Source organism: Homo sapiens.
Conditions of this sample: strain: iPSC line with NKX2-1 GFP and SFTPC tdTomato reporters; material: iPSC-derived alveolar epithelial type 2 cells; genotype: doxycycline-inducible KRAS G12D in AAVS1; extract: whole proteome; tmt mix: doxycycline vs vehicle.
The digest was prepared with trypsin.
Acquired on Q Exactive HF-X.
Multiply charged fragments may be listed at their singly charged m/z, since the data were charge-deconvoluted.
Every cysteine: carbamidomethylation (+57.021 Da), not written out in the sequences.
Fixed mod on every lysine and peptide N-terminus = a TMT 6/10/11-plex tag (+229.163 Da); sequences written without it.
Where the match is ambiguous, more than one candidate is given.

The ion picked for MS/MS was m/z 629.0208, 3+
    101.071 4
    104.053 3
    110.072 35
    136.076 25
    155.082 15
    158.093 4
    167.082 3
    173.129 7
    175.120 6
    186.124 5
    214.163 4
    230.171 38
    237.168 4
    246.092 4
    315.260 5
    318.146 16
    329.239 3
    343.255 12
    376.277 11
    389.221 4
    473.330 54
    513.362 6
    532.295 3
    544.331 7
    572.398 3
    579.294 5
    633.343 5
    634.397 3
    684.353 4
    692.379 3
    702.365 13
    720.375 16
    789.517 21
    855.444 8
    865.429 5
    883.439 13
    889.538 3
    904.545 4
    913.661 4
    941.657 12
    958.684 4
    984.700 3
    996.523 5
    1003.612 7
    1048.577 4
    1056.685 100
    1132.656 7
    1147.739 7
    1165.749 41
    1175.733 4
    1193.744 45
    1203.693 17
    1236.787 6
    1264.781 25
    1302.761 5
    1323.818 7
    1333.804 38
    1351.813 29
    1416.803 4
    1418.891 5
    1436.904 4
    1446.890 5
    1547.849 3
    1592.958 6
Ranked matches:
  SQSTSYLPGYVPK (0.99)
Mods: only the fixed ones
Molecular formula: C81[13C]8H139N17[15N]2O25
Calculated mass: 1884.0399 Da
Matched intensity: 30%
Backbone bonds with an ion: 8 of 12
From protein: Large ribosomal subunit protein bL21m (MRPL21, Q7Z2W9)
Residues: 41-53
Species: Homo sapiens
Precursor neutral mass: 1884.041 Da
Residues the ladder does not order: S1-S3, P8-Y10
Fragment ions: y1 at 376.277; y2 at 473.330; y2²⁺ at 237.168; y3 at 572.398; y6 at 889.538; b3 at 532.295; b4 at 633.343; b5 at 720.375; b6 at 883.439; b7 at 996.523; b5-H2O at 702.365; b6-H2O at 865.429; a5 at 692.379; a6 at 855.444; internal PGY at 318.146; imm. Q at 101.071; imm. Y at 136.076; intact tag at 230.171